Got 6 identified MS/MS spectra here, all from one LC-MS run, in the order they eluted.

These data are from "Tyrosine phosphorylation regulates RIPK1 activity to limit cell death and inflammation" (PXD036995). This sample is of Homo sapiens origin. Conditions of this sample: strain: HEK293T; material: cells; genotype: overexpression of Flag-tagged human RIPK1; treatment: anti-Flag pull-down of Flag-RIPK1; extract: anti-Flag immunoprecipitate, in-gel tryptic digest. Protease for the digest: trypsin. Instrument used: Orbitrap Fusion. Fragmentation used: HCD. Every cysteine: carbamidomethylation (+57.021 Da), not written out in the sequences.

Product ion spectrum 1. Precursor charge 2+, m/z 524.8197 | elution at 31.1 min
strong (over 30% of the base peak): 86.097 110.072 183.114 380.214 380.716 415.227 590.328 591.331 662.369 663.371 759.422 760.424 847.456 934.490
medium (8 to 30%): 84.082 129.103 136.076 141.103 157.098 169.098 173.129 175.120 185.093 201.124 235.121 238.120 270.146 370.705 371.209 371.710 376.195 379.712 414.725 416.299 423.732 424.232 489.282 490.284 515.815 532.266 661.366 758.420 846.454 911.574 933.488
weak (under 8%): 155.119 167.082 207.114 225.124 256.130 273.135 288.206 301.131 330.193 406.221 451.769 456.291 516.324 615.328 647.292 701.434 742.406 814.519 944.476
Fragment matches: 416.30 y3, 701.43 y6, 814.52 y7, 911.57 y8, 456.29 y8++, 235.12 b2, 451.77 b8++, 129.10 y1-H2O, 330.19 b3-H2O, 615.33 b6-H2O, 515.82 precursor-H2O++, 84.08 K-NH3 immonium, 86.10 L/I immonium, 110.07 H immonium
Best candidate: HPLLGDLRK 0.99
Mods: none | Molecular formula: C47H81N15O12 | Intensity explained: 18% | Protein match: Melanoma-associated antigen D1 (MAGED1, Q9Y5V3) | Stretches of unproven order: L4-D6, L7-R8
Looks chimeric with: LSSPATLNSR [z=2] - 175.12 y1, 201.12 b2, 376.20 y3, 489.28 y4, 590.33 y5, 661.37 y6, 758.42 y7

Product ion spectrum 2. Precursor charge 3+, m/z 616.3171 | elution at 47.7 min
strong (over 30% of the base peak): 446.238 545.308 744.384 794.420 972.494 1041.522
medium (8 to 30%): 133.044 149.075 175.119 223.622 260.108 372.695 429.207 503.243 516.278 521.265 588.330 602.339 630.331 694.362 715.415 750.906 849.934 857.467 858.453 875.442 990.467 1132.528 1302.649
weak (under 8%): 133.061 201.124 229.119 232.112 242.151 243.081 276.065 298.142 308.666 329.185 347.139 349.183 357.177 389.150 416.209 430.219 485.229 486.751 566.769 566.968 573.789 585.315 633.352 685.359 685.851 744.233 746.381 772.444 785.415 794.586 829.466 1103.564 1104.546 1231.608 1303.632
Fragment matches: 175.12 y1, 349.18 y3, 446.24 y4, 223.62 y4++, 545.31 y5, 715.42 y7, 875.44 y8, 990.47 y9, 1103.56 y10, 416.21 b3, 503.24 b4, 308.67 b5++, 744.38 b6, 372.70 b6++, 857.47 b7, 972.49 b8, 486.75 b8++, 1132.53 b9, 566.77 b9++, 1231.61 b10, 1302.65 b11, 429.21 y4-NH3, 485.23 b4-H2O, 201.12 int(SL), 229.12 int(LD), 232.11 int(MQ-CO), 242.15 int(LQ), 260.11 int(MQ), 276.07 int(DC), 329.19 int(QSL), 347.14 int(MQS), 357.18 int(QLD), 389.15 int(LDC), 133.04 C(cam) immonium
Best candidate: RMQSLQLDCVAVPSSR 0.99
Mods: only the fixed ones | Molecular formula: C75H131N25O25S2 | Intensity explained: 62% | Protein match: Receptor-interacting serine/threonine-protein kinase 1 (RIPK1, Q13546) | Stretches of unproven order: R1-Q3

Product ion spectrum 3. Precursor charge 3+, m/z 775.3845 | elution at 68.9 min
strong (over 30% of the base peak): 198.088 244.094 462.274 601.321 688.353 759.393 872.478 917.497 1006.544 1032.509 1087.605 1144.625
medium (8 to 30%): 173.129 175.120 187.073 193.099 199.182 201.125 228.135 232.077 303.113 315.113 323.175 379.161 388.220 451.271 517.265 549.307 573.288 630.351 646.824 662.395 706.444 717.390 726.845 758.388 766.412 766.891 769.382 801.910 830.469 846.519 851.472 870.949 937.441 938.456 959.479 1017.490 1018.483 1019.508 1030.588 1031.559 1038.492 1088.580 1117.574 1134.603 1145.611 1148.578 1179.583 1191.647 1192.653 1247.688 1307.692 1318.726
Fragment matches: 601.32 y5, 688.35 y6, 759.39 y7, 872.48 y8, 1032.51 y9, 1179.58 y10, 937.44 y16++, 451.27 b4, 959.48 b9, 573.29 b10++, 646.82 b11++, 726.85 b12++, 769.38 precursor-H2O+++, 315.11 int(GPC), 323.18 int(PPQ)
Best candidate: KPPQPPGPCWFCLASPEVEK 0.90
Mods: only the fixed ones | Molecular formula: C106H158N26O29S2 | Intensity explained: 26% | Protein match: CWF19-like protein 1 (CWF19L1, Q69YN2) | Stretches of unproven order: K1-Q4, P5-C9, P16-K20

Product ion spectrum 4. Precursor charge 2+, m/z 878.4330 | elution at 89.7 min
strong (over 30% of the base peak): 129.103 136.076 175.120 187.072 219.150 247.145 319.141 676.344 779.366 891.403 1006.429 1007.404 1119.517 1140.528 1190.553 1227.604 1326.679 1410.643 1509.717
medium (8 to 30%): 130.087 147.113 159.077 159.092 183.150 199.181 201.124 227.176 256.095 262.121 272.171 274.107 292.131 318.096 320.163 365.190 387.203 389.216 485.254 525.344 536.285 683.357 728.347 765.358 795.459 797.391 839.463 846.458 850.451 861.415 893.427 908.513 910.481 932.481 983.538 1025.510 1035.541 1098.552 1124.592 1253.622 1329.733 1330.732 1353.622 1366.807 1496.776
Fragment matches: 175.12 y1, 485.25 y3, 728.35 y5, 891.40 y6, 1006.43 y7, 1119.52 y8, 1190.55 y9, 1353.62 y10, 1410.64 y11, 1509.72 y12, 247.15 b2, 219.15 a2, 292.13 int(GYA), 320.16 int(VGY), 136.08 Y immonium
Best candidate: FVVGYALDYNEYFR 0.99
Mods: none | Molecular formula: C85H114N18O23 | Intensity explained: 41% | Stretches of unproven order: F1-V2, N10-E11, Y12-F13

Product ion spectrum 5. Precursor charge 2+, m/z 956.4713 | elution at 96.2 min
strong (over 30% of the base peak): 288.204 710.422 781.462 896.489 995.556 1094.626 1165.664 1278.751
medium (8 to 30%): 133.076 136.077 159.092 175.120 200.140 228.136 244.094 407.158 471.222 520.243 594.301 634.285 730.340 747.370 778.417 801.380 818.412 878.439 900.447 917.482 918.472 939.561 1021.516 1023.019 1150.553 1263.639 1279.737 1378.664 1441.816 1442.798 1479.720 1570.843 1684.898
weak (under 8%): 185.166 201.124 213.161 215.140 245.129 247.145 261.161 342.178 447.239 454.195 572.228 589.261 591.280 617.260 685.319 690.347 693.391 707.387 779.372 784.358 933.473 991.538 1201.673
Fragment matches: 175.12 y1, 447.24 y4, 594.30 y5, 707.39 y6, 778.42 y7, 1021.52 y9, 1150.55 y10, 1263.64 y11, 1378.66 y12, 1479.72 y13, 247.15 b2, 159.09 W immonium
Best candidate: VFWTDLENEAIFSANR 0.90
Mods: none | Molecular formula: C87H126N22O27 | Intensity explained: 12% | Protein match: Low-density lipoprotein receptor-related protein 8 (LRP8, Q14114) | Stretches of unproven order: V1-F2, N8-E9, S13-N15
Looks chimeric with: NINEYLAVVDAPPLDLR [z=2] - 228.14 b2, 288.20 y2, 342.18 b3, 471.22 b4, 634.29 b5, 710.42 y6, 747.37 b6, 781.46 y7, 818.41 b7, 896.49 y8, 917.48 b8, 995.56 y9, 1094.63 y10, 1165.66 y11, 1278.75 y12, 1441.82 y13, 1684.90 y15

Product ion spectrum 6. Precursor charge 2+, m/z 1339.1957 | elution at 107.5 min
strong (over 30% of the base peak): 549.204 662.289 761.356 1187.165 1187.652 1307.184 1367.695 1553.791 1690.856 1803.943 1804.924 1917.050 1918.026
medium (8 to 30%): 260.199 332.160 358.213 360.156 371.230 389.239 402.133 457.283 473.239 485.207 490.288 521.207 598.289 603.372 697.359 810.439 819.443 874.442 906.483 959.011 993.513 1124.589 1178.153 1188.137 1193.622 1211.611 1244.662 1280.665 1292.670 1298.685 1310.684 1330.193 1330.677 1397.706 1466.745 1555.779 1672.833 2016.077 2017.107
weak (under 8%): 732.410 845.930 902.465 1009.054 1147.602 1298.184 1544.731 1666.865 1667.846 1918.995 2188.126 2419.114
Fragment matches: 260.20 y2, 389.24 y3, 490.29 y4, 603.37 y5, 732.41 y6, 819.44 y7, 906.48 y8, 993.51 y9, 1193.62 y11, 1280.67 y12, 1367.70 y13, 1466.75 y14, 1553.79 y15, 1690.86 y16, 845.93 y16++, 1803.94 y17, 902.47 y17++, 1917.05 y18, 959.01 y18++, 2016.08 y19, 1187.17 y22++, 1244.66 y23++, 402.13 b3, 549.20 b4, 662.29 b5, 761.36 b6, 874.44 b7, 1124.59 b9, 1211.61 b10, 1310.68 b11, 1397.71 b12, 2188.13 b20, 371.23 y3-H2O, 1672.83 y16-H2O, 1178.15 y22-H2O++, 485.21 b4-CH4SO, 598.29 b5-CH4SO, 697.36 b6-CH4SO, 810.44 b7-CH4SO, 1292.67 b11-H2O, 1666.87 b15-H2O, 521.21 a4, 1307.18 precursor-CH4SO++, 1330.19 precursor-H2O++, 1330.68 precursor-NH3++, 358.21 int(PFL), 360.16 int(DPF), 457.28 int(PFLV), 473.24 int(DPFL)
Best candidate: [Acetyl]-M[Oxidation]DPFLVLLHSVSSSLSSSELTELK 0.99
Mods: acetylation on the N-terminus and oxidation on M1 | Molecular formula: C118H193N27O41S | Intensity explained: 80% | Protein match: FAS-associated death domain protein (FADD, Q13158) | Stretches of unproven order: S14-L15, L23-K24